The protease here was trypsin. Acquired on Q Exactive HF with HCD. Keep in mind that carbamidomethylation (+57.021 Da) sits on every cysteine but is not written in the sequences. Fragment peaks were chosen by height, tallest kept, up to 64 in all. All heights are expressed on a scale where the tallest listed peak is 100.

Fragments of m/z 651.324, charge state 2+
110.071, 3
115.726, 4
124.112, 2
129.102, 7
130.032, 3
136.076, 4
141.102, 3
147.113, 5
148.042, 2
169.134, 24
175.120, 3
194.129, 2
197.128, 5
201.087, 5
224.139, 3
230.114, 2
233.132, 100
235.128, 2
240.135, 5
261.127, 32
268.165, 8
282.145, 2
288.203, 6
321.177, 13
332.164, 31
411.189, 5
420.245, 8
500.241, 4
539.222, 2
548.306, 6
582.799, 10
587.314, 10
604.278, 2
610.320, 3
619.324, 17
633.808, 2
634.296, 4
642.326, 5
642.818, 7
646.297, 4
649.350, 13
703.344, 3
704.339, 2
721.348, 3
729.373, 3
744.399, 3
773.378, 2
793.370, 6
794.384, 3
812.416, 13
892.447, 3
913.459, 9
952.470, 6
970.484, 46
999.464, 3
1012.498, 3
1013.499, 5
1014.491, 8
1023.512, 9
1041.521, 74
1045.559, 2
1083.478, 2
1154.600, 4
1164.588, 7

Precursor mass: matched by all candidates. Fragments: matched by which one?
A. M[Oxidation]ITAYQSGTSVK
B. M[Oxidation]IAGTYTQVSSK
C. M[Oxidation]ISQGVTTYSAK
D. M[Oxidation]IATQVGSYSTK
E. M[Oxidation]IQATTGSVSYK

B, M[Oxidation]IAGTYTQVSSK. Matched b and y ions: 4 for A, 12 for B, 4 for C, 6 for D and 5 for E.

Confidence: very high, 99%
Interpreted peaks: 129.10 = y(1)-H2O, 136.08 = Imm-Y, 147.11 = y(1), 197.13 = b(2)-CH4SO, 230.11 = TQ internal, 233.13 = a(2), 261.13 = b(2), 268.17 = b(3)-CH4SO, 321.18 = y(3), 332.16 = b(3), 420.25 = y(4), 548.31 = y(5), 619.32 = precursor-CH4SO(2+), 649.35 = y(6), 812.42 = y(7), 913.46 = y(8), 952.47 = y(9)-H2O, 970.48 = y(9), 1023.51 = y(10)-H2O, 1041.52 = y(10), 1154.60 = y(11)